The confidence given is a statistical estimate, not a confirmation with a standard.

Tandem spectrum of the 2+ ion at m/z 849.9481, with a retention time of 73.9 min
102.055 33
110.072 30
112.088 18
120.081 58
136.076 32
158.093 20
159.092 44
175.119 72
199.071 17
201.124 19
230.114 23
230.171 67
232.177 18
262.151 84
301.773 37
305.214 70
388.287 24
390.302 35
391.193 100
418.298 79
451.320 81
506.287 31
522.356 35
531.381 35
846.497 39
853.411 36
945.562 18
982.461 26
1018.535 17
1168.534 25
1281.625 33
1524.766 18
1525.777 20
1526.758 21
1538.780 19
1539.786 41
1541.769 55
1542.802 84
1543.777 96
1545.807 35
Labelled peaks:
175.119 y1
262.151 y2
391.193 y3
853.411 y7
982.461 y8
1168.534 y10
418.298 b1
531.381 b2
846.497 b5
945.562 b6
1524.766 b11
158.093 y1-NH3
390.302 a1
102.055 imm(E)
112.088 imm(R-NH3)
120.081 imm(F)
305.214 intact tag
1525.777 b11 13C
Candidate sequences: {"(tmtpro)-LLGEEVTFDESR": "confident"}
Mods: a TMTpro tag on the N-terminus; Elemental formula: C68[13C]7H120N16[15N]2O26; Theoretical neutral mass: 1697.8797 Da; Error: +1.2 ppm; Intensity explained: 48%; Bond coverage: 8 of 11; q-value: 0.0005; Observed mass: 1697.882 Da

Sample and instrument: The sample material stems from Arabidopsis thaliana. Sample conditions: material: seedlings; medium: MS solid medium. Digestion of the proteins employed trypsin. MS2 spectra: HCD, acquired on Q Exactive HF.